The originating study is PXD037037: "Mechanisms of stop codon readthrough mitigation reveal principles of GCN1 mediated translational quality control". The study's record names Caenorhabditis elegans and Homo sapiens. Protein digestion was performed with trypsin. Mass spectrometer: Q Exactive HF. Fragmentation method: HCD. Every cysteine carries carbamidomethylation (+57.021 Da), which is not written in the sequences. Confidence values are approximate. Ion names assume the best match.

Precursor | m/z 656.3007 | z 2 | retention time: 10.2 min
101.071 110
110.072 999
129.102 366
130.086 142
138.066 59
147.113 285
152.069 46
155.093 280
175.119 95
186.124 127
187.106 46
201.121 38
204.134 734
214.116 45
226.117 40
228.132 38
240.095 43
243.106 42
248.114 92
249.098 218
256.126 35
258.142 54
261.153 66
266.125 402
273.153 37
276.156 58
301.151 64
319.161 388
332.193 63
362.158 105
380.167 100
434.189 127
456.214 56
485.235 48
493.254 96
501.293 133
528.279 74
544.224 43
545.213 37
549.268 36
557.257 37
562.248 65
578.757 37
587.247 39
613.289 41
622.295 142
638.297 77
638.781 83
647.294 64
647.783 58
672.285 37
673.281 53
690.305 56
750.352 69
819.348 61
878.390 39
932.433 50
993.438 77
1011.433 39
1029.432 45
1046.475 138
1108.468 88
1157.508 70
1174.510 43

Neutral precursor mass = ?
1310.587 Da, the result of (m/z minus 1.00728) times 2.

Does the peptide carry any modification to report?
Yes - deamidation on N9.

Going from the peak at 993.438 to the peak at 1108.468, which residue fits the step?
For a gap of 115.030, the match is asparagine (N) with deamidation, with residue mass 115.027.

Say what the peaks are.
101.071,imm(Q)
110.072,imm(H)
129.102,y1-H2O
130.086,y1-NH3
147.113,y1
186.124,y2-H2O
187.106,y2-NH3
204.134,y2
248.114,b2-H2O
249.098,b2-NH3
266.125,b2
301.151,y3-H2O
319.161,y3
362.158,b3-H2O
380.167,b3
434.189,y4
485.235,int. QNLE
493.254,b4
562.248,y5
622.295,b5
647.294,parent-H2O++
647.783,parent-NH3++
673.281,y6-NH3
690.305,y6
750.352,b6
819.348,y7
932.433,y8
993.438,b8
1046.475,y9
1108.468,b9
1157.508,y10-NH3

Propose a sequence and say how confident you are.
1. HQNLEQQDN(+0.98)GK (99%)

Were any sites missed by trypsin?
No missed sites.

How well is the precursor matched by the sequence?
From the calculated m/z, 656.2998, an error of +1.3 ppm follows.

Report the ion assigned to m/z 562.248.
The peak at m/z 562.248 is the ion y5, which here means the last 5 residues (QDNGK), charge 1+.

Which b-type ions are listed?
b2, b3, b4, b5, b6, b8 and b9.